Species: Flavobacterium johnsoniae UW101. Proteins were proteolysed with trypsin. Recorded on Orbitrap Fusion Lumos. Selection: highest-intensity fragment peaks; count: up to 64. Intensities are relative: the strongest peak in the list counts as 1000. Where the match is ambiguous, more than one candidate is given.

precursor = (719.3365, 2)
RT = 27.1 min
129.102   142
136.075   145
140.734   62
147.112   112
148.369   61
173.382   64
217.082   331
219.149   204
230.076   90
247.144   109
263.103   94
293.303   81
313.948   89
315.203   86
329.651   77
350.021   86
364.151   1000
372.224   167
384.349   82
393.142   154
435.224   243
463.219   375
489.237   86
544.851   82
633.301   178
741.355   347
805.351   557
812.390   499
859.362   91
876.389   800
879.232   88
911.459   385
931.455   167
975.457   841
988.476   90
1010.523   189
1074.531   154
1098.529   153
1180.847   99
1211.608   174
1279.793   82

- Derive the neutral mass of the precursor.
  1436.658 Da, found by subtracting 1.00728 from the m/z and multiplying the difference by 2.

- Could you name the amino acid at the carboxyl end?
  Lysine, symbol K.

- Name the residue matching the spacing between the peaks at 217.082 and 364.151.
  The residue matching the gap of 147.069 is phenylalanine (F), residue mass 147.068.

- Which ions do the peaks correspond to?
  364.151 (b3); 975.457 (y10); 876.389 (y9); 805.351 (y8); 812.390 (y9-CH4SO); 911.459 (y10-CH4SO); 463.219 (b4); 741.355 (y8-CH4SO); 217.082 (b2); 435.224 (a4); 219.149 (int(FV-CO)); 1010.523 (y11-CH4SO); 633.301 (y6); 372.224 (y4); 1074.531 (y11); 129.102 (y1-H2O); 147.112 (y1); 247.144 (int(FV)); 263.103 (int(DF)); 859.362 (y9-NH3); 230.076 (int(DN)); 315.203 (y3)

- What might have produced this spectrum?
  TDFVVAGDNM(+15.99)GPAK [0.99]